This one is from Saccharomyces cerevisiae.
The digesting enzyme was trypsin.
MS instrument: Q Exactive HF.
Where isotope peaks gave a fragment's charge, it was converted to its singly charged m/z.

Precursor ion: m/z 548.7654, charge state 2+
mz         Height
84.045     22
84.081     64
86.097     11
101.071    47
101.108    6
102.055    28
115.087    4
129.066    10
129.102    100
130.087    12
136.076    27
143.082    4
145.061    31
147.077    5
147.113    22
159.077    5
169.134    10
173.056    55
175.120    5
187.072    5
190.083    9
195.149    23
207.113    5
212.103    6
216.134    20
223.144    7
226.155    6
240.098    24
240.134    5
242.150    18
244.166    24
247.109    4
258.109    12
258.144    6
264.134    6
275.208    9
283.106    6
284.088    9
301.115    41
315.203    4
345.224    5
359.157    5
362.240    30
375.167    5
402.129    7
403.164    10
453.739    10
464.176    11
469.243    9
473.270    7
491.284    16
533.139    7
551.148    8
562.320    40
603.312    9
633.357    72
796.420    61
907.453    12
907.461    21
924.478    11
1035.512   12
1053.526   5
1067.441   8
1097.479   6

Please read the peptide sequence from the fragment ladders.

The precursor, m/z 548.7654 with charge state 2+, has neutral mass 1095.516 Da.

Here is the y series, read from the C-terminus and starting from water plus a proton (19.018):
y1 147.113: +128.095 = K
y2 275.208: +128.095 = K
y3 362.240: +87.032 = S
y4 491.284: +129.044 = E
y5 562.320: +71.036 = A
y6 633.357: +71.037 = A
y7 796.420: +163.063 = Y
y8 924.478: +128.058 = Q
MH+ minus the last y ion: 172.05 = possibly D + G

With a proton (1.007) as the starting point, the b ladder from the N-terminus reads:
b ion 173.056: +172.049 = possibly D + G
b ion 301.115: +128.059 = Q
b ion 464.176: +163.061 = Y

These singly charged ions give only part of the sequence: [172.049 Da]QYAAESKK.

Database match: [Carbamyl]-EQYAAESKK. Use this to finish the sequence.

The gap of 172.049 is [Carbamyl]-E, calculated 172.048.
Whole peptide: calculated 1095.520 Da, measured 1095.516.

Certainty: probable, 90%
Peak identities: 84.045 -> imm E-H2O, 84.081 -> imm K-NH3, 101.071 -> imm Q, 101.108 -> imm K, 102.055 -> imm E, 115.087 -> int AA-CO, 129.102 -> y1-H2O, 130.087 -> y1-NH3, 136.076 -> imm Y, 143.082 -> int AA, 145.061 -> a1, 147.113 -> y1, 173.056 -> b1, 216.134 -> int SK, 275.208 -> y2, 283.106 -> b2-H2O, 284.088 -> b2-NH3, 301.115 -> b2, 359.157 -> int AAES, 362.240 -> y3, 453.739 -> y8-H2O++, 464.176 -> b3, 473.270 -> y4-H2O, 491.284 -> y4, 562.320 -> y5, 633.357 -> y6, 796.420 -> y7, 907.453 -> y8-NH3, 924.478 -> y8